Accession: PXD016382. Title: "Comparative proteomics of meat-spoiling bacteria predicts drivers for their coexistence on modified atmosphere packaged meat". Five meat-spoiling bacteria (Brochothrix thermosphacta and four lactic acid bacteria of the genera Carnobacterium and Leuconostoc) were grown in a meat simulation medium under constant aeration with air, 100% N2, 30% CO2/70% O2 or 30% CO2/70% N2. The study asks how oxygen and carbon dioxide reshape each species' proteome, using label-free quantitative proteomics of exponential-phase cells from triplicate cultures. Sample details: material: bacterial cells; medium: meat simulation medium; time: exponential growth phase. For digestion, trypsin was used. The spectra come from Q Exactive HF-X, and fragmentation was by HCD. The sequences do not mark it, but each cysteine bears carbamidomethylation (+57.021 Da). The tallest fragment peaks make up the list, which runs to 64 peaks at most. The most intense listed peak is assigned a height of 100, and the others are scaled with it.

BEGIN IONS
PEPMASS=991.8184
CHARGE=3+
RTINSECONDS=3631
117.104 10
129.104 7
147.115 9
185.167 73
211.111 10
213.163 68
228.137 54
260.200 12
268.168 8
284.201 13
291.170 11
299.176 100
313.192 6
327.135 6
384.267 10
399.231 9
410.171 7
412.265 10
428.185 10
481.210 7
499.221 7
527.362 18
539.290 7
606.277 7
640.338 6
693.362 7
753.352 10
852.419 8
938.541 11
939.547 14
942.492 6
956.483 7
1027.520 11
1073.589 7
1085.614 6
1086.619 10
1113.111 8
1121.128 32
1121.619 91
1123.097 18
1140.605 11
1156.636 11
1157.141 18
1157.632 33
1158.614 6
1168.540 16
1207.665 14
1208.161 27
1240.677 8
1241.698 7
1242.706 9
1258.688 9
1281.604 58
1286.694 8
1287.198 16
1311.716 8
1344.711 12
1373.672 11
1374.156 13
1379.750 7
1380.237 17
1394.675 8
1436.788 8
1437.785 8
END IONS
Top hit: VQALPEGEYYYHEILGCVVFAEDGSK
Estimated probability: 90%
Other contenders: none
Modified residues: only the fixed ones
Elemental formula: C135H197N31O43S
Calculated mass: 2972.3902 Da
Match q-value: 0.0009
Protein's organism: Brochothrix thermosphacta
Neutral mass: 2972.433 Da
Stretches of unproven order: V1-Q2, P5-L15, G16-V18, A21-D23, G24-S25
Fragment annotation:
- y1+, 147.115
- y3+, 291.170
- y6+, 606.277
- y7+, 753.352
- y8+, 852.419
- y11+, 1168.540
- y22++, 1281.604
- y24++, 1373.672
- b2+, 228.137
- b3+, 299.176
- b4+, 412.265
- y1-H2O+, 129.104
- b2-NH3+, 211.111
- a4+, 384.267
- internal ILG, 284.201
- internal QAL, 313.192